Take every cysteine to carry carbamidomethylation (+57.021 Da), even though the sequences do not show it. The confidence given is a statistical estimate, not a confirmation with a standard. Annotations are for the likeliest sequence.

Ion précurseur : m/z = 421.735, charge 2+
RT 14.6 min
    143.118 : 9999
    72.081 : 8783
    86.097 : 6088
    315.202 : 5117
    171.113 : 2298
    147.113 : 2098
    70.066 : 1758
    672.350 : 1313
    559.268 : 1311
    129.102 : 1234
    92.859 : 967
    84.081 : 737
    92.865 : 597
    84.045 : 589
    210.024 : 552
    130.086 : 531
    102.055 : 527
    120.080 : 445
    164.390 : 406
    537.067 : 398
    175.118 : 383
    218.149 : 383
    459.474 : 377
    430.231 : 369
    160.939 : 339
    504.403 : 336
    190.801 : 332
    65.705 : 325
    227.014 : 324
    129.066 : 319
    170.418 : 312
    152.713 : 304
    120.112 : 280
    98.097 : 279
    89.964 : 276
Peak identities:
143.12 → a2
72.08 → V immonium
86.10 → L/I immonium
315.20 → y3
171.11 → b2
147.11 → y1
70.07 → P immonium
672.35 → y6
559.27 → y5
129.10 → y1-H2O
84.08 → K-NH3 immonium
84.05 → E-H2O immonium
130.09 → y1-NH3
102.06 → E immonium
218.15 → y2
430.23 → y4
Top candidate: AVIEDPAK
Match probability: 0.99
Runners-up: n/a
Elemental formula: C37H63N9O13
Calculated monoisotopic mass: 841.4545 Da
Share of listed intensity explained: 85%
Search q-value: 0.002
Neutral mass: 841.455 Da
Order taken from the database: A1-V2

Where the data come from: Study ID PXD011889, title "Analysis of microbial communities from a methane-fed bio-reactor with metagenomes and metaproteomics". Recorded for this sample: organism: bioreactor microbial community (Methylocystis, Pseudoxanthomonas, Meiothermus); treatment: methane with selenate as electron acceptor. The digestion used trypsin. Spectra from Q Exactive Plus, fragmentation method HCD.